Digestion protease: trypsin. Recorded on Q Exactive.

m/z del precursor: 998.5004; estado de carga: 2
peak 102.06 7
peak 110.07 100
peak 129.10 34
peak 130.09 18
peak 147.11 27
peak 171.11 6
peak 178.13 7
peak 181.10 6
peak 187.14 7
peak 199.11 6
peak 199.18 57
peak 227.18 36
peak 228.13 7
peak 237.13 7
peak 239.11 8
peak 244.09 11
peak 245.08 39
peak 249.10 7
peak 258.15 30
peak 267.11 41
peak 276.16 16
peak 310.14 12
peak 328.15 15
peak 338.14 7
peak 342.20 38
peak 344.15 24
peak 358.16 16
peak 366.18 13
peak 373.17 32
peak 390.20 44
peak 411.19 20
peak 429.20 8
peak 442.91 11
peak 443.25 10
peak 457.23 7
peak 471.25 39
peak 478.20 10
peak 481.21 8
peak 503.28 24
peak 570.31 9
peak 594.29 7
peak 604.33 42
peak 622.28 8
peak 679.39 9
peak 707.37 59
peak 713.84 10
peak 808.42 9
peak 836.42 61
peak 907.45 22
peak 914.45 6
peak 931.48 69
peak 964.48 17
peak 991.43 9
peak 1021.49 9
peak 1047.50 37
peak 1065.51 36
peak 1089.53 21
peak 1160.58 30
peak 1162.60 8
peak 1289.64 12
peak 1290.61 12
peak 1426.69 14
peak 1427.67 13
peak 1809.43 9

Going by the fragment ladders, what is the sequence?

Given a precursor m/z of 998.5004 and a charge of 2+, the neutral mass equals 1994.986 Da.

y ladder, starting at 19.018 for water plus a proton, read from the C-terminus:
y1 147.11: +128.09 = K
y2 276.16: +129.05 = E
y3 390.20: +114.04 = N
y4 503.28: +113.08 = L/I
y5 604.33: +101.05 = T
y? 931.48: +327.15 = an unassigned stretch
y? 1089.53: +158.05 = perhaps A + S, or G + T (order unknown)
y? 1160.58: +71.05 = A
y? 1289.64: +129.06 = E
y? 1426.69: +137.05 = H
The whole peptide (MH+) lies 569.30 above the last y ion, matching an unassigned stretch

b series, read from the N-terminus, beginning at a proton (1.007):
b2 227.18: +226.17 = a mass that would fit L/I + L/I
b3 342.20: +115.02 = D
b4 471.25: +129.05 = E
b5 570.31: +99.06 = V
b6 707.37: +137.06 = H
b7 836.42: +129.05 = E
b8 907.45: +71.03 = A
b9 964.48: +57.03 = G
b10 1065.51: +101.03 = T

These steps get as far as (226.17 Da)DEVHEAGT(327.15 Da)TLNEK, leaving the gaps open. Any L could be I.

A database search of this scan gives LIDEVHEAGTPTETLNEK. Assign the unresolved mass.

LI weighs 226.168, for the gap of 226.17.
PTE weighs 327.143, for the gap of 327.15.
Peptide mass: 1994.980 Da (calculated).

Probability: 99%
Fragment annotation: {"102.06": "immonium E", "110.07": "immonium H", "129.10": "y1-H2O", "130.09": "y1-NH3", "147.11": "y1", "171.11": "internal TP-CO", "181.10": "internal TP-H2O", "199.11": "internal TP", "199.18": "a2", "227.18": "b2", "228.13": "internal LN", "237.13": "internal VH", "239.11": "internal HE-CO", "244.09": "internal NE", "245.08": "internal DE", "249.10": "internal HE-H2O", "258.15": "y2-H2O", "267.11": "internal HE", "276.16": "y2", "310.14": "internal PTE-H2O", "328.15": "internal PTE", "342.20": "b3", "344.15": "internal DEV", "358.16": "internal IDE", "366.18": "internal EVH", "373.17": "y3-NH3", "390.20": "y3", "429.20": "internal TPTE", "443.25": "a4", "457.23": "internal IDEV", "471.25": "b4", "481.21": "internal DEVH", "503.28": "y4", "570.31": "b5", "604.33": "y5", "707.37": "b6", "713.84": "y13(2+)", "808.42": "a7", "836.42": "b7", "907.45": "b8", "914.45": "y8-NH3", "931.48": "y8", "964.48": "b9", "1047.50": "b10-H2O", "1065.51": "b10", "1089.53": "y10", "1160.58": "y11", "1289.64": "y12", "1426.69": "y13"}